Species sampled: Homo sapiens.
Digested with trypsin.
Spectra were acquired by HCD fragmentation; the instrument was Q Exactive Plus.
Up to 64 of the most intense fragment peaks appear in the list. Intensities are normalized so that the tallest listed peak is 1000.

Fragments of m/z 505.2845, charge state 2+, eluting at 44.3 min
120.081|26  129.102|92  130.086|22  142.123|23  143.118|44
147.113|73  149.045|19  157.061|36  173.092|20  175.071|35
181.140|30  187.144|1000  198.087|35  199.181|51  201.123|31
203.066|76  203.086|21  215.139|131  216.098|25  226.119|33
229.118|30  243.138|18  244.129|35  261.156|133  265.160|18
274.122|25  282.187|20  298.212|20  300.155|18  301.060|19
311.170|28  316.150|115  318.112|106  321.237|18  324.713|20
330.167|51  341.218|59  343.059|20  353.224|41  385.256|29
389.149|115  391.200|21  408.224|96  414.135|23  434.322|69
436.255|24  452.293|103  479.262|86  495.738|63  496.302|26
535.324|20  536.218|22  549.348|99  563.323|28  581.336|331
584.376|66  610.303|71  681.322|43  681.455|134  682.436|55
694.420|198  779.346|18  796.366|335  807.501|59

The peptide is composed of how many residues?
Length: 9 residues.

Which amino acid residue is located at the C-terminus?
That is arginine (R).

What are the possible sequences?
SDLIEVATR(+6) (prob. 99%)

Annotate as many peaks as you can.
mz,ion
175.071,a2
181.140,y1
203.066,b2
265.160,y2-NH3
282.187,y2
300.155,internal EVA
316.150,b3
353.224,y3
452.293,y4
563.323,y5-H2O
581.336,y5
694.420,y6
807.501,y7

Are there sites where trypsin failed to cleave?
There are none.

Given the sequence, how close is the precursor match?
Error -0.3 ppm vs. calculated m/z 505.2846.

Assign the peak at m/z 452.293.
m/z 452.293 corresponds to y4, i.e. the last 4 residues (VATR), charge 1+.

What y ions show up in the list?
y1, y2, y3, y4, y5, y6 and y7.